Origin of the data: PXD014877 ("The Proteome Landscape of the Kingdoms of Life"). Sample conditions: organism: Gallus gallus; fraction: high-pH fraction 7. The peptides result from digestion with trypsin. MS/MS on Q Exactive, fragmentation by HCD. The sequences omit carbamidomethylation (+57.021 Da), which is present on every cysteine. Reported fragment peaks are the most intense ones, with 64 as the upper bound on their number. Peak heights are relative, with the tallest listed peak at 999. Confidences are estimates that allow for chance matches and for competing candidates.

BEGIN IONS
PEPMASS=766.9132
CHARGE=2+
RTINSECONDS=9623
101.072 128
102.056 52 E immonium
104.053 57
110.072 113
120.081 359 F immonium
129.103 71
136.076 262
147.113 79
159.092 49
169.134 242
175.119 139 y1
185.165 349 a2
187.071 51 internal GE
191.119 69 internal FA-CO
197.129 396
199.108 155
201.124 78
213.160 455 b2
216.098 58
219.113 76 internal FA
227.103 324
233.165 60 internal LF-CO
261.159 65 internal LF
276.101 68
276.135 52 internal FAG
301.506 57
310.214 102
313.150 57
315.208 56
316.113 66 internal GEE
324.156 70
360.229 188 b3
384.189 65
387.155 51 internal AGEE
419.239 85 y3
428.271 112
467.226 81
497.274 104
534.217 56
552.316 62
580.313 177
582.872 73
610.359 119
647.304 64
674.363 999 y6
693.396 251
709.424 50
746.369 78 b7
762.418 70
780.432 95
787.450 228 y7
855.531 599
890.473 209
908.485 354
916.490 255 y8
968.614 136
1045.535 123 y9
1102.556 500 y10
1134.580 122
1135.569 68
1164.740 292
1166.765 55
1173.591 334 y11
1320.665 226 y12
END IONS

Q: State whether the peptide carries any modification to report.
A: No, none.

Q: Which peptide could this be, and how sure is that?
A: VLFAGEEIPASPFR [0.90]
Further peaks fit a co-eluting peptide: VTEHLLSQPEPVIPNTALLVK, 3+, precursor 766.77. Ions: 147.11 is y1, 201.12 is b2, 467.23 is b4, 580.31 is b5, 693.40 is b6, 780.43 is b7, 855.53 is y8, 908.49 is b8, 968.61 is y9, 1134.58 is b10, 1164.74 is y11